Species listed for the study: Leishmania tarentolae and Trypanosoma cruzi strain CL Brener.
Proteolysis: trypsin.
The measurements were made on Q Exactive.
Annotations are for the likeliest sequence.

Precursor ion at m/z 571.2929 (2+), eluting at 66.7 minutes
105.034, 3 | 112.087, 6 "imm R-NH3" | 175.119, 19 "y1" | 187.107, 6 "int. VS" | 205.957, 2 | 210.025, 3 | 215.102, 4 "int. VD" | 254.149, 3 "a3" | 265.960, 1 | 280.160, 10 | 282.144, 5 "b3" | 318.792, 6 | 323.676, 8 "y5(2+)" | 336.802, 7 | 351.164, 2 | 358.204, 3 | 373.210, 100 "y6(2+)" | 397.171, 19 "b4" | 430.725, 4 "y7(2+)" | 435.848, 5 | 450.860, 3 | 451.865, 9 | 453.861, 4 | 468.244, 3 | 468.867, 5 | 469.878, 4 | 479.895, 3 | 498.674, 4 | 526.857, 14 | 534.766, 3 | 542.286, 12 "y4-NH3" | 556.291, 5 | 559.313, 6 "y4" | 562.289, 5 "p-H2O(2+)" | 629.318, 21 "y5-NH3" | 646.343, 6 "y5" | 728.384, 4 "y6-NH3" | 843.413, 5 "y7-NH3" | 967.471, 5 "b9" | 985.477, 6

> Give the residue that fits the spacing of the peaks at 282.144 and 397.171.
The difference is 115.027, which corresponds to aspartate (D), residue mass 115.027.

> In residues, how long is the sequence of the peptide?
10 amino acid residues.

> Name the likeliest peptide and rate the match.
[Gln->pyro-Glu]-QAVDVSPMRR (99%)

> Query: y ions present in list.
y1, y4, y5, y6 and y7.

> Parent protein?
40S ribosomal protein S5, putative (Tc00.1047053506297.150, Q4E0Q3, Trypanosoma cruzi), residues 123 to 132; the same sequence is also encoded elsewhere (other genes: 1).

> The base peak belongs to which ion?
Peak at m/z 373.210, assigned y6(2+): the last 6 residues (VSPMRR), charge 2+.

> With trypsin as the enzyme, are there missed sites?
1; cleavage was missed after R9.